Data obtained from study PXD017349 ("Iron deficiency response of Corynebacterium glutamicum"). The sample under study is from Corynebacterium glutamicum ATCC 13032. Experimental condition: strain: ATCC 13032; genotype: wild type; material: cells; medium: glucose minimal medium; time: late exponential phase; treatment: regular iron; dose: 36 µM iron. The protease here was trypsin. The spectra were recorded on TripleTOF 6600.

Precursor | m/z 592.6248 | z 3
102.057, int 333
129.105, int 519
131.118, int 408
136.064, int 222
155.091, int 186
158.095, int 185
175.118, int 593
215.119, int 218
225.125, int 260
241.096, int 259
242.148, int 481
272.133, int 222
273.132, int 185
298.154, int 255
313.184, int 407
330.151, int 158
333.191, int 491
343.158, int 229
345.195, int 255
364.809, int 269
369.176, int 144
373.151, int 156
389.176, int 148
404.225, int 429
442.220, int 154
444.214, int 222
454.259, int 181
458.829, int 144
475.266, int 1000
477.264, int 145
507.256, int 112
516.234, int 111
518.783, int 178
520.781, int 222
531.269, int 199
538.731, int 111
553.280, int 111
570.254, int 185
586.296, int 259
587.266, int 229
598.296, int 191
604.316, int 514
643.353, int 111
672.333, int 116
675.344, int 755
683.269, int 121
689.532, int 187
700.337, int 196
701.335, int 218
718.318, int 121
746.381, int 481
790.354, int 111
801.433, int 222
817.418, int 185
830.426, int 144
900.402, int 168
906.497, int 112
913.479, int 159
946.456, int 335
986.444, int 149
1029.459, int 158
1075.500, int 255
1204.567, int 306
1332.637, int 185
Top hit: LQAMKEEEAAAEAATGR [secure, 99%]
Mods: none; Elemental formula: C72H122N22O28S; Monoisotopic mass: 1774.8520 Da; Precursor error: +0.3 ppm; From protein: Peptide chain release factor 1 (prfA, Q8NR57); Protein positions: 279-295; Taxon: Corynebacterium glutamicum; Order not fixed by the main ion series: L1-Q2, T15-G16
Identified fragments: 158.095 [y_1-NH3], 175.118 [y_1], 225.125 [b_2-NH3], 242.148 [b_2], 313.184 [b_3], 333.191 [y_3], 404.225 [y_4], 475.266 [y_5], 516.234 [int KEEE], 586.296 [y_6-H2O], 604.316 [y_6], 675.344 [y_7], 746.381 [y_8], 817.418 [y_9], 946.456 [y_10], 1075.500 [y_11], 1204.567 [y_12], 1332.637 [y_13]